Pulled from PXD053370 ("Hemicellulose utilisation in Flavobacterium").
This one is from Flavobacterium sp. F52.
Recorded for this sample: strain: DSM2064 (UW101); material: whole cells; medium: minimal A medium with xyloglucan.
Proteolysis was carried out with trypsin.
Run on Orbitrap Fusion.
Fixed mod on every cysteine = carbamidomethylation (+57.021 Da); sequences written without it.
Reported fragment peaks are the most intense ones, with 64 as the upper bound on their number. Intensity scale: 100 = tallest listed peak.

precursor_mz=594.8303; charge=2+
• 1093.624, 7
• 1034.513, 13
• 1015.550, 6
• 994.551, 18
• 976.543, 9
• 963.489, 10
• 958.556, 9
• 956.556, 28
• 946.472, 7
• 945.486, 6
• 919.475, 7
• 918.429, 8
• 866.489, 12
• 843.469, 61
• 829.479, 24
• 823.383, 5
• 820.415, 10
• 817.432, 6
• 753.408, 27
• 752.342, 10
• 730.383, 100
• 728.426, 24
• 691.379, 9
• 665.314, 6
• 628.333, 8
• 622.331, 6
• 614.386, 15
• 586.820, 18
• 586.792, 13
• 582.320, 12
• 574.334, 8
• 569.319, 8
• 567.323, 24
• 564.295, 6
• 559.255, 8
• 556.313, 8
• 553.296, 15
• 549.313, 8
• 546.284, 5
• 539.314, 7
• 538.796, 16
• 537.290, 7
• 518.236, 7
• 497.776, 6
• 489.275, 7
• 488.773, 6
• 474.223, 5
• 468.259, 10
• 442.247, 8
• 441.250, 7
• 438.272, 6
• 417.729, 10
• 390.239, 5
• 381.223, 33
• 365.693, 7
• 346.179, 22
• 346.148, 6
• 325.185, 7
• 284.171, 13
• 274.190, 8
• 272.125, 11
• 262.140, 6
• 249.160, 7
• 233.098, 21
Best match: TMILYVSPHK (0.90)
Theoretical neutral mass: 1187.6373 Da
Precursor mass error: +7.4 ppm
Intensity explained: 41%
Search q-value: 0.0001
Identified fragments:
• 1093.624, 7 <n/a>
• 1034.513, 13 <n/a>
• 1015.550, 6 <n/a>
• 994.551, 18 <n/a>
• 976.543, 9 <n/a>
• 963.489, 10 <n/a>
• 958.556, 9 <n/a>
• 956.556, 28 <y_8>
• 946.472, 7 <n/a>
• 945.486, 6 <n/a>
• 919.475, 7 <n/a>
• 918.429, 8 <n/a>
• 866.489, 12 <n/a>
• 843.469, 61 <y_7>
• 829.479, 24 <n/a>
• 823.383, 5 <n/a>
• 820.415, 10 <n/a>
• 817.432, 6 <n/a>
• 753.408, 27 <n/a>
• 752.342, 10 <n/a>
• 730.383, 100 <y_6>
• 728.426, 24 <n/a>
• 691.379, 9 <n/a>
• 665.314, 6 <n/a>
• 628.333, 8 <n/a>
• 622.331, 6 <b_5>
• 614.386, 15 <n/a>
• 586.820, 18 <n/a>
• 586.792, 13 <n/a>
• 582.320, 12 <n/a>
• 574.334, 8 <n/a>
• 569.319, 8 <n/a>
• 567.323, 24 <y_5>
• 564.295, 6 <n/a>
• 559.255, 8 <n/a>
• 556.313, 8 <n/a>
• 553.296, 15 <n/a>
• 549.313, 8 <y_5-H2O>
• 546.284, 5 <n/a>
• 539.314, 7 <n/a>
• 538.796, 16 <n/a>
• 537.290, 7 <n/a>
• 518.236, 7 <n/a>
• 497.776, 6 <n/a>
• 489.275, 7 <n/a>
• 488.773, 6 <n/a>
• 474.223, 5 <n/a>
• 468.259, 10 <y_4>
• 442.247, 8 <n/a>
• 441.250, 7 <b_4-H2O>
• 438.272, 6 <n/a>
• 417.729, 10 <n/a>
• 390.239, 5 <internal ILY>
• 381.223, 33 <y_3>
• 365.693, 7 <y_6 2+>
• 346.179, 22 <b_3>
• 346.148, 6 <n/a>
• 325.185, 7 <n/a>
• 284.171, 13 <y_2>
• 274.190, 8 <n/a>
• 272.125, 11 <n/a>
• 262.140, 6 <n/a>
• 249.160, 7 <n/a>
• 233.098, 21 <b_2>